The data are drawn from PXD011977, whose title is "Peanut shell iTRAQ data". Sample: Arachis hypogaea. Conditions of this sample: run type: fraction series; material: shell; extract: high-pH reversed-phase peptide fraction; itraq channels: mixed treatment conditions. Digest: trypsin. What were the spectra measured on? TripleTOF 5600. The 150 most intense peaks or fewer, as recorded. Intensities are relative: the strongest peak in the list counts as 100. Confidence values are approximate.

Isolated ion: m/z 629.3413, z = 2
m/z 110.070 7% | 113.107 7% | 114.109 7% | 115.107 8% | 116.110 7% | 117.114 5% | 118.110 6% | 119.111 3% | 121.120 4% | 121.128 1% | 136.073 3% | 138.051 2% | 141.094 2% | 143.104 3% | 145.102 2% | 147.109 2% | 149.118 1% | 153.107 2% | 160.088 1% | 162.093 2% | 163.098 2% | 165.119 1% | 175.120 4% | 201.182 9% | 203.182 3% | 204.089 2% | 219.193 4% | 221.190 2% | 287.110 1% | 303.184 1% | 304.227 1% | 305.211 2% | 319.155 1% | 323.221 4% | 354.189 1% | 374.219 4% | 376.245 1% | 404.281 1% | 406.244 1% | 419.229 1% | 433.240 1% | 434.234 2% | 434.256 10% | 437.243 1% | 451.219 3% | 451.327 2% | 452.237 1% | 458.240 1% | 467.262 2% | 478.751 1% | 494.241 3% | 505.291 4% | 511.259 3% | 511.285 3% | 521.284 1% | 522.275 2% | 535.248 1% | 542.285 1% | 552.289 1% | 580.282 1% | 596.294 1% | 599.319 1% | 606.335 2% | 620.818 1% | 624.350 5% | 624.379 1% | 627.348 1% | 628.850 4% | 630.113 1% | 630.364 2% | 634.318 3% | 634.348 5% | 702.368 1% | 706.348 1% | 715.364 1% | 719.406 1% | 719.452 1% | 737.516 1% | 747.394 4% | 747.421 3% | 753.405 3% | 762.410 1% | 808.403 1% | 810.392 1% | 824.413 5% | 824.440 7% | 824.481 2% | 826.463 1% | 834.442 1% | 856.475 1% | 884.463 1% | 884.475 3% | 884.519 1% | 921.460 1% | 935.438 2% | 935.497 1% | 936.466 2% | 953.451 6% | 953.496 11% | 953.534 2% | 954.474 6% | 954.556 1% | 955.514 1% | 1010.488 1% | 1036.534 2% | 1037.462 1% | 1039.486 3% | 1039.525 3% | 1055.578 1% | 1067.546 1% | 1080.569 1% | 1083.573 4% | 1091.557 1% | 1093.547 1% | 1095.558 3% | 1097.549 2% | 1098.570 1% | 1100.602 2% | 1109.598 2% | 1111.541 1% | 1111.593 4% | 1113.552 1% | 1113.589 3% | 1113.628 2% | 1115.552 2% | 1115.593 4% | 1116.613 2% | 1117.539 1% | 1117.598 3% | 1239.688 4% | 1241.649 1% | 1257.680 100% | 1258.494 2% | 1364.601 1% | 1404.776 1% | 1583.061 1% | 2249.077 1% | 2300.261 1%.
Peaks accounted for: {"110.070": "immonium H", "113.107": "reporter", "114.109": "reporter", "115.107": "reporter", "116.110": "reporter", "117.114": "reporter", "118.110": "reporter", "119.111": "reporter", "121.120": "reporter", "175.120": "y1", "303.184": "y2", "305.211": "intact tag", "374.219": "y3", "434.256": "b1", "494.241": "y4-17", "505.291": "b2", "511.285": "y4", "542.285": "b7^2", "606.335": "a3", "624.350": "y5", "634.348": "b3", "747.421": "b4", "753.405": "y6", "824.440": "y7", "884.475": "b5", "955.514": "b6", "1055.578": "a7", "1083.573": "b7"}
ID: [iTRAQ8plex]-EAELHAQR (0.99)
Molecular formula: C46[13C]7H88N17[15N]O17 | Calculated mass: 1256.6780 Da | Error: -7.9 ppm | Intensity explained: 28% | Bonds covered: 7 of 7 | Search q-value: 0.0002 | Order not fixed by the main ion series: none